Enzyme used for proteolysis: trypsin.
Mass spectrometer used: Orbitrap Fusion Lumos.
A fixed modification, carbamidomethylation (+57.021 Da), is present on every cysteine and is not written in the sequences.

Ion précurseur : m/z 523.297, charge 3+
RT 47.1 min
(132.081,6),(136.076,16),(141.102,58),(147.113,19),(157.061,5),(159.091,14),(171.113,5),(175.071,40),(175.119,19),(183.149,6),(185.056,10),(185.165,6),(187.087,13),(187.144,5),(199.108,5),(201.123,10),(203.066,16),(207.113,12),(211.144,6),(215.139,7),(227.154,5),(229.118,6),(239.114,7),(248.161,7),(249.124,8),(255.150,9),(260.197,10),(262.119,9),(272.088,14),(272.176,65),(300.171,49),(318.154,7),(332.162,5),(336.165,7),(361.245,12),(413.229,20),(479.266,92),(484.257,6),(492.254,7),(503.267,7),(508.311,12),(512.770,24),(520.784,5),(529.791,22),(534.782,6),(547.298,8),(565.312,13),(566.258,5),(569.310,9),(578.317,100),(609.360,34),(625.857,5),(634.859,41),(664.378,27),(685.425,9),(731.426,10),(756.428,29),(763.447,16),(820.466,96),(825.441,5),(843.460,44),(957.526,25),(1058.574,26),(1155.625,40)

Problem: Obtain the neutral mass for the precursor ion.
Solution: Subtract 1.00728 from the m/z and multiply the result by 3: 1566.869 Da.

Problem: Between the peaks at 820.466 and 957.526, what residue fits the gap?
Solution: Subtraction gives 137.060, which matches the residue mass of histidine (H) (137.059).

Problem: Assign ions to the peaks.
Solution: y1+ +R 175.119, y4+ +NIY 565.312, y5+ +V 664.378, y6+ +V 763.447, y7+ +G 820.466, y8+ +H 957.526, y8++ 479.266, y9+ +T 1058.574, y9++ 529.791, y10+ +P 1155.625, y10++ 578.317, y11++ +I 634.859, b2+ +IW 300.171, y4-H2O+ 547.298, y9-H2O++ 520.784, y10-H2O++ 569.310, y11-H2O++ 625.857, a2+ 272.176, int(PT-CO) 171.113, int(IP-CO) 183.149, int(PT) 199.108, int(IP) 211.144, int(TH) 239.114, int(PTH-H2O) 318.154, int(PTH) 336.165, int(PTHGV) 492.254, immonium Y 136.076, immonium W 159.091

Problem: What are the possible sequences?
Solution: IWIPTHGVVNIYR (near certain, 99%)